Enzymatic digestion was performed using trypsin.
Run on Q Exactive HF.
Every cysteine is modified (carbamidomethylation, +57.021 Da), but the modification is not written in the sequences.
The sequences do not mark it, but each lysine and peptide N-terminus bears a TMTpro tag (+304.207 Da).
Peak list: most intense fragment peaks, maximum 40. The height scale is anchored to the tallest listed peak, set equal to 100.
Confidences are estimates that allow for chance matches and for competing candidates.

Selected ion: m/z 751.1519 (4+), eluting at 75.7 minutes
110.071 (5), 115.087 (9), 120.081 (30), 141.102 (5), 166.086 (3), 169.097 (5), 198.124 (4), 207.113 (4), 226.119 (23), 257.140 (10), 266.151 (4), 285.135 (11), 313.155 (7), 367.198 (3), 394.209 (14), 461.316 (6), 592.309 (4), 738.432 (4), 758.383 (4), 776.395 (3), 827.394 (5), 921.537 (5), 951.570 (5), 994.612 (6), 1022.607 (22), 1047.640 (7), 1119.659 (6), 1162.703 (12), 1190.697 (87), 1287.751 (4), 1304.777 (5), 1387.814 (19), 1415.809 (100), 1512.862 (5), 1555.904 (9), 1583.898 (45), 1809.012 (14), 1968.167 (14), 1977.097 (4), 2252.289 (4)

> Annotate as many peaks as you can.
166.086 → y1 +F
313.155 → y2 +F
827.394 → y8
461.316 → b1 +R
951.570 → b6
1022.607 → b7 +A
1119.659 → b8 +P
1190.697 → b9 +A
1287.751 → b10 +P
1415.809 → b11 +Q
1512.862 → b12 +P
1583.898 → b13 +A
1809.012 → b15 +PQ
1977.097 → b17 +PA
994.612 → a7
1162.703 → a9
1387.814 → a11
1555.904 → a13
141.102 → int PA-CO
169.097 → int PA
198.124 → int PQ-CO
226.119 → int PQ
266.151 → int PPA
367.198 → int PAPT
394.209 → int PPAQ
592.309 → int PQPAPT
120.081 → Imm-F

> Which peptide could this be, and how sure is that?
RPPPAQAPAPQPAPQPAPTPSVGSSFF
P(correct): 99%
Next best: -

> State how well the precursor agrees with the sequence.
m/z (calc) = 751.1518; error = +0.1 ppm.

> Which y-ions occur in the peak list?
y1, y2 and y8.